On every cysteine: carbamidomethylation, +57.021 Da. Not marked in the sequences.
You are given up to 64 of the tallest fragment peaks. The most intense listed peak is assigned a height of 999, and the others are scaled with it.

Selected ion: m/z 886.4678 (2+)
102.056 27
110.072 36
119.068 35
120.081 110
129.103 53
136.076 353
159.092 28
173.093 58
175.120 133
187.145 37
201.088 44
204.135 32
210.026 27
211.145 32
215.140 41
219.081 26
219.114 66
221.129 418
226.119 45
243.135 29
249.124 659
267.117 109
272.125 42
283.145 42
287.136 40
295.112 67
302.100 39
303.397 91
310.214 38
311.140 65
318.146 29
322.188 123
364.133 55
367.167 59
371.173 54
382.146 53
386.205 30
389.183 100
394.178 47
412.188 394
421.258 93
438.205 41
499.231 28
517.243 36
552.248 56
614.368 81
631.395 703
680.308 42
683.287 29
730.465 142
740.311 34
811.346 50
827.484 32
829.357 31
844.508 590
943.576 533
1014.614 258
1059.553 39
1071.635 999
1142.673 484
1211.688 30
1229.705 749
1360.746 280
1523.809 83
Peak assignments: y1 +R (175.120) | y2 +F (322.188) | y3 +V (421.258) | y5 +PI (631.395) | y6 +V (730.465) | y7 +N (844.508) | y8 +V (943.576) | y9 +A (1014.614) | y10 +G (1071.635) | y11 +A (1142.673) | y12 +S (1229.705) | y13 +M (1360.746) | y14 +Y (1523.809) | b2 +TF (249.124) | b3 +Y (412.188) | b8 (829.357) | y5-NH3 (614.368) | y7-NH3 (827.484) | y12-H2O (1211.688) | b3-H2O (394.178) | b6-H2O (683.287) | b7-H2O (740.311) | b8-H2O (811.346) | a2 (221.129) | internal PI (211.145) | internal MS (219.081) | internal YM-CO (267.117) | internal FY-CO (283.145) | internal SAGA (287.136) | internal YM (295.112) | internal VPI (310.214) | internal FY (311.140) | internal YMS-H2O (364.133) | internal YMS (382.146) | immonium F (120.081) | immonium Y (136.076)
Suggested sequence: TFYMSAGAVNVPIVFR
Match confidence: 99%
Runners-up: -
Modifications: none; Chemical formula: C83H126N20O21S; Theoretical neutral mass: 1770.9127 Da; Precursor mass error: +4.7 ppm; Species: Drosophila melanogaster

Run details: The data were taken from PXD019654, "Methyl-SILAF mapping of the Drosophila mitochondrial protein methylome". Sampled organism(s): Drosophila melanogaster. Proteins were cut into peptides with trypsin. These are HCD spectra.